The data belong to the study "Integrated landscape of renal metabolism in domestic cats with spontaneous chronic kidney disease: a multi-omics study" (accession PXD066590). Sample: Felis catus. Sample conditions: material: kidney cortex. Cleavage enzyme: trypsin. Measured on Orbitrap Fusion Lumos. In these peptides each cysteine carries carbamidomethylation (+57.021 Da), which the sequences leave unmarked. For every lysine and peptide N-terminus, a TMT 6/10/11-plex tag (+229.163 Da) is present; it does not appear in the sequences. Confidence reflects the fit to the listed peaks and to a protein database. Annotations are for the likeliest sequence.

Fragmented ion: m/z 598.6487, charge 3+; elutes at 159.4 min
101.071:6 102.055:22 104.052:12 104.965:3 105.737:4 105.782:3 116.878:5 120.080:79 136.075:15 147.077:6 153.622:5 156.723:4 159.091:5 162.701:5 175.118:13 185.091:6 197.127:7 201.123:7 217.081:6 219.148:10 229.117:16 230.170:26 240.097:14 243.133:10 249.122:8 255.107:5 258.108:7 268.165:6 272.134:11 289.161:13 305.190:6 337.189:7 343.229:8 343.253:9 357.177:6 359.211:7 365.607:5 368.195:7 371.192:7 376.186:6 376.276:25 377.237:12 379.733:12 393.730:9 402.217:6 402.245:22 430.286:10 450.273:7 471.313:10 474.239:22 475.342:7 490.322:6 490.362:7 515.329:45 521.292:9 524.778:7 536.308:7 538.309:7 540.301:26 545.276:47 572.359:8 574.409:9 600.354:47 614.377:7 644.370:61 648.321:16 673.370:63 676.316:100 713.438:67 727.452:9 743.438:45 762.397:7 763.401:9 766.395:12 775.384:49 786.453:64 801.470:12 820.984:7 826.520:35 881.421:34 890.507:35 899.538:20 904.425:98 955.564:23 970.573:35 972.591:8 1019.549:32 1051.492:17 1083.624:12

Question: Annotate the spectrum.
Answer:
175.12  y1 +R
289.16  y2 +N
402.25  y3 +L
515.33  y4 +L
644.37  y5 +E
743.44  y6 +V
890.51  y7 +F
1019.55  y8 +E
359.21  b1 +E
474.24  b2 +D
545.28  b3 +A
676.32  b4 +M
775.38  b5 +V
904.43  b6 +E
1051.49  b7 +F
272.13  y2-NH3
648.32  a4
201.12  int. VE-CO
229.12  int. VE
243.13  int. EL
376.19  int. VEF
102.06  imm E
104.05  imm M
120.08  imm F
230.17  tag ion

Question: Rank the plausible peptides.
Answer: EDAMVEFVELLNR (almost certain)

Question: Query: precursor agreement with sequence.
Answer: The theoretical value, m/z 598.6484, yields a relative error of +0.6 ppm.

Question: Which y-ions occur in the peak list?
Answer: y1, y2, y3, y4, y5, y6, y7 and y8.